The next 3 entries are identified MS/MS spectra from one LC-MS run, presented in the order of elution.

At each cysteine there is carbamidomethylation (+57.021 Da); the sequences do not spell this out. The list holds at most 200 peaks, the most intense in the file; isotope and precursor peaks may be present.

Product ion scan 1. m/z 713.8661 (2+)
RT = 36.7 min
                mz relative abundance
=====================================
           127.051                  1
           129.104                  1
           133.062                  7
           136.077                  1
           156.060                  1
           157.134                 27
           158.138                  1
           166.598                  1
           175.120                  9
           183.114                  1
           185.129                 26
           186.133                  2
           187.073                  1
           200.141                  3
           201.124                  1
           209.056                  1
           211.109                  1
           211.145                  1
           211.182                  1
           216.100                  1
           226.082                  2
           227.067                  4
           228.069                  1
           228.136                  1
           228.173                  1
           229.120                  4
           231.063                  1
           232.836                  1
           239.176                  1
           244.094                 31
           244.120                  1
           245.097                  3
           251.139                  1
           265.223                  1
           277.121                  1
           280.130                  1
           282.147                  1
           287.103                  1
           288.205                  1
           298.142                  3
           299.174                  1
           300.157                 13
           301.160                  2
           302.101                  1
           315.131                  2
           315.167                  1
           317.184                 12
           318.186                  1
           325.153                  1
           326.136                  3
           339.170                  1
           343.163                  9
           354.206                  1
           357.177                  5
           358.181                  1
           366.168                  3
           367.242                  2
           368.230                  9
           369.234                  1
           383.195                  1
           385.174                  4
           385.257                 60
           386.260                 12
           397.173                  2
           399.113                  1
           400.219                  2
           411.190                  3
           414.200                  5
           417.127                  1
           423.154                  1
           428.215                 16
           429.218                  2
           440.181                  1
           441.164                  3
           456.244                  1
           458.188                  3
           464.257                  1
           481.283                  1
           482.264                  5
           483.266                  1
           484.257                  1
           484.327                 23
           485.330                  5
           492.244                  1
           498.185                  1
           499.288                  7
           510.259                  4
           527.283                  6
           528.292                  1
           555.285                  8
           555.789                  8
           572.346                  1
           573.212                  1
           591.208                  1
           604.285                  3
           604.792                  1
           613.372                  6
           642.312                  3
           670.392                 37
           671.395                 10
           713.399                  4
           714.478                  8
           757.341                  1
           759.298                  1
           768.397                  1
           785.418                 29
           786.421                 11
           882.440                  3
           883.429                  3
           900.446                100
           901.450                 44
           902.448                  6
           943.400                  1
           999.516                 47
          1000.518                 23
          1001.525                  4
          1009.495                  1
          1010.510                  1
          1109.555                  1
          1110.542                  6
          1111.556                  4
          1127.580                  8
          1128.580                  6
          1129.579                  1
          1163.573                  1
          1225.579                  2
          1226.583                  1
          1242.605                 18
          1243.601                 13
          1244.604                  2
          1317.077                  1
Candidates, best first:
#1 ALDQVDDGEVPLR 99%
PTMs: none; Backbone bonds with an ion: 11 of 12; Protein: Apoptosis-stimulating of p53 protein 2 (TP53BP2, Q13625); Taxon: Homo sapiens
Interpreted peaks: 157.134 = a2, 158.138 = a2 isotope, 175.120 = y1, 185.129 = b2, 186.133 = b2 isotope, 187.073 = internal GE, 200.141 = internal QV-CO, 201.124 = internal LD-CO, 211.145 = internal PL, 216.100 = internal DQ-CO, 228.136 = internal QV, 229.120 = internal LD, 231.063 = internal DD, 244.094 = internal DQ, 245.097 = internal DQ isotope, 282.147 = b3-H2O, 288.205 = y2, 300.157 = b3, 301.160 = b3 isotope, 302.101 = internal DGE, 343.163 = internal DQV, 357.177 = internal LDQ, 358.181 = internal LDQ isotope, 368.230 = y3-NH3, 369.234 = y3-NH3 isotope, 383.195 = internal GEVP, 385.257 = y3, 386.260 = y3 isotope, 400.219 = a4, 411.190 = b4-NH3, 417.127 = internal DDGE, 428.215 = b4, 429.218 = b4 isotope, 456.244 = internal LDQV, 458.188 = internal DQVD, 484.327 = y4, 485.330 = y4 isotope, 499.288 = a5, 510.259 = b5-NH3, 527.283 = b5, 555.285 = y10-H2O^2+, 555.789 = y10-H2O^2+ isotope, 613.372 = y5, 642.312 = b6, 670.392 = y6, 671.395 = y6 isotope, 757.341 = b7, 768.397 = y7-NH3, 785.418 = y7, 786.421 = y7 isotope, 882.440 = y8-H2O, 900.446 = y8, 901.450 = y8 isotope, 902.448 = y8 2nd isotope, 943.400 = b9, 999.516 = y9, 1000.518 = y9 isotope, 1001.525 = y9 2nd isotope, 1109.555 = y10-H2O, 1110.542 = y10-NH3, 1127.580 = y10, 1128.580 = y10 isotope, 1129.579 = y10 2nd isotope, 1225.579 = y11-NH3, 1226.583 = y11-NH3 isotope, 1242.605 = y11, 1243.601 = y11 isotope, 1244.604 = y11 2nd isotope

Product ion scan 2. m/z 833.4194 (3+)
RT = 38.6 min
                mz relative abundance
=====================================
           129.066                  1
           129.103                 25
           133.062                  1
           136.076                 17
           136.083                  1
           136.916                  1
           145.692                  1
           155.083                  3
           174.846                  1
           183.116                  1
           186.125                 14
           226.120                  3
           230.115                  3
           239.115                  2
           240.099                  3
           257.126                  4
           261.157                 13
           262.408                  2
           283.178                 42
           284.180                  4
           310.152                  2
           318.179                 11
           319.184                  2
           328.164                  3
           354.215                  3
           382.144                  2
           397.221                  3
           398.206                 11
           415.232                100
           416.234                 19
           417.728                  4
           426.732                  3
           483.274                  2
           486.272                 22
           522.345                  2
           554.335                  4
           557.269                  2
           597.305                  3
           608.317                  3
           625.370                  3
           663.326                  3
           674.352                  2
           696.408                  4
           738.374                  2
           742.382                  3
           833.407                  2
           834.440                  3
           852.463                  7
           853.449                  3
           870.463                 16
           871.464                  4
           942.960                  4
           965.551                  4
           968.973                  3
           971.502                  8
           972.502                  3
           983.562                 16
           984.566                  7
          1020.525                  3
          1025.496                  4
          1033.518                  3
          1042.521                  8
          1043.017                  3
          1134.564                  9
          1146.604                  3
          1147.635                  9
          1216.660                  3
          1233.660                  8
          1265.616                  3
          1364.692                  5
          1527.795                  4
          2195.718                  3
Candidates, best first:
#1 KPQTVAASSIYSMYTQQQAPGKN 99%
PTMs: none; Backbone bonds with an ion: 17 of 22; Protein: Apoptosis-stimulating of p53 protein 2 (TP53BP2, Q13625); Taxon: Homo sapiens
Interpreted peaks: 133.062 = y1, 136.076 = imm. Y, 155.083 = internal PG, 186.125 = internal GK, 226.120 = internal PQ, 230.115 = internal QT, 257.126 = internal QQ, 261.157 = y2, 283.178 = internal PGK, 284.180 = internal PGK isotope, 318.179 = y3, 319.184 = y3 isotope, 328.164 = internal QQA, 354.215 = b3, 382.144 = internal YSM, 397.221 = y4-H2O, 398.206 = y4-NH3, 415.232 = y4, 416.234 = y4 isotope, 426.732 = b9-H2O^2+, 483.274 = b10-H2O^2+, 486.272 = y5, 554.335 = b5, 597.305 = y6-NH3, 608.317 = b12-H2O^2+, 625.370 = b6, 696.408 = b7, 742.382 = y7, 852.463 = b9-H2O, 853.449 = b9-NH3, 870.463 = b9, 871.464 = b9 isotope, 942.960 = b17^2+, 965.551 = b10-H2O, 971.502 = y9, 972.502 = y9 isotope, 983.562 = b10, 984.566 = b10 isotope, 1033.518 = b19-H2O^2+, 1042.521 = b19^2+, 1043.017 = b19^2+ isotope, 1134.564 = y10, 1146.604 = b11, 1233.660 = b12, 1265.616 = y11, 1364.692 = b13

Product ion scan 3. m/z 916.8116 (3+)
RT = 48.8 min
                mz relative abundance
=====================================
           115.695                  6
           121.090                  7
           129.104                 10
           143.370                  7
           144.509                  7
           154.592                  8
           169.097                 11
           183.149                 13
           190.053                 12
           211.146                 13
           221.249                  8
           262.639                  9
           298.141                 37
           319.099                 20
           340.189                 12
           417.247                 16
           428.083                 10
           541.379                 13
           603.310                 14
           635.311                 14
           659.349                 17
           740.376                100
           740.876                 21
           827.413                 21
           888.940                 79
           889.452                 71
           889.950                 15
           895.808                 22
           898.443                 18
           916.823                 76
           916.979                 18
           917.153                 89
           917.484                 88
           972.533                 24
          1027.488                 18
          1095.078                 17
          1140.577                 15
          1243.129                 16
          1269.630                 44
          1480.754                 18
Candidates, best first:
#1 [+43.0058]-Q[+0.9840]TGTKVTVLPAEPIEIEASHADIER 90%
PTMs: carbamylation on the N-terminus and deamidation on Q1; Backbone bonds with an ion: 11 of 24; Protein: Ras association domain-containing protein 8 (RASSF8, Q8NHQ8); Taxon: Homo sapiens
Interpreted peaks: 169.097 = internal PA, 183.149 = internal LP-CO, 211.146 = internal LP, 298.141 = internal PAE, 340.189 = internal EPI, 417.247 = y3, 603.310 = y5, 635.311 = y11^2+, 659.349 = b6, 740.376 = y6, 827.413 = y7, 888.940 = y16^2+, 898.443 = y8, 972.533 = b9, 1027.488 = y9, 1095.078 = y20^2+, 1140.577 = y10, 1269.630 = y11

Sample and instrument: Sample: Homo sapiens. Fragmentation type: HCD.